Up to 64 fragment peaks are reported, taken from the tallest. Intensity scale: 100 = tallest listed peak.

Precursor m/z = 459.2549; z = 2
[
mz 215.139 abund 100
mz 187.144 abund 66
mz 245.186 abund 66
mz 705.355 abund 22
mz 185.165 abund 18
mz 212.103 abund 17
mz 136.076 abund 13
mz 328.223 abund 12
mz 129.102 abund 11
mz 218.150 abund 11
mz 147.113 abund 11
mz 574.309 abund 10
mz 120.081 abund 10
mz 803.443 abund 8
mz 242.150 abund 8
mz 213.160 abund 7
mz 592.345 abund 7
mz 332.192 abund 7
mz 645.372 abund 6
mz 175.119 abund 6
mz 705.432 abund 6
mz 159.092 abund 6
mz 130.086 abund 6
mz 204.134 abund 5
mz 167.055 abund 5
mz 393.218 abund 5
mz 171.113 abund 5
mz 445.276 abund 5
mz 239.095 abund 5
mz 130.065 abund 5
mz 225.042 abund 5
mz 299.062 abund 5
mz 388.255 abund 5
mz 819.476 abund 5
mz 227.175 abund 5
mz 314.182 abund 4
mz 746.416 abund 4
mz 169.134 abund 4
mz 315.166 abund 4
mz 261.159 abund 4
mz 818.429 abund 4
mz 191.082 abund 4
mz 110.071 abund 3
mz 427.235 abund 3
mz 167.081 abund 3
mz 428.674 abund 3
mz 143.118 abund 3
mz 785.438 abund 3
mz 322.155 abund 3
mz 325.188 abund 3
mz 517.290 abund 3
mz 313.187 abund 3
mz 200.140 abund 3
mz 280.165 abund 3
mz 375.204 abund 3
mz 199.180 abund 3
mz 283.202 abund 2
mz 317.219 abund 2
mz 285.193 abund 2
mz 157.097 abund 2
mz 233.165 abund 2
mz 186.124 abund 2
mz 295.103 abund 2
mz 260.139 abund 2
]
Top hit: VLMGWGVR
Estimated confidence: fairly high, 90%
Other contenders: none
Monoisotopic mass: 916.4953 Da; Share of listed intensity explained: 14%; Cleavages seen: 5 of 7; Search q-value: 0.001; Taxon: Phaffia rhodozyma; Neutral mass: 916.495 Da; Order not fixed by the main ion series: W5-V7
Annotation: 159.092 imm(W), 175.119 y1, 185.165 a2, 213.160 b2, 314.182 y3-NH3, 517.290 y4, 574.309 y5, 705.355 y6, 818.429 y7

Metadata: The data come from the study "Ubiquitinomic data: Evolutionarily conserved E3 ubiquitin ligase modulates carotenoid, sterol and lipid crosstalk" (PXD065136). Biological source: Phaffia rhodozyma. Conditions of this sample: strain: CBS 6938; material: cells; time: 12 h culture; extract: K-ε-GG ubiquitin remnant peptide enrichment. Digestion: trypsin. Instrument and fragmentation method: Q Exactive HF-X, HCD.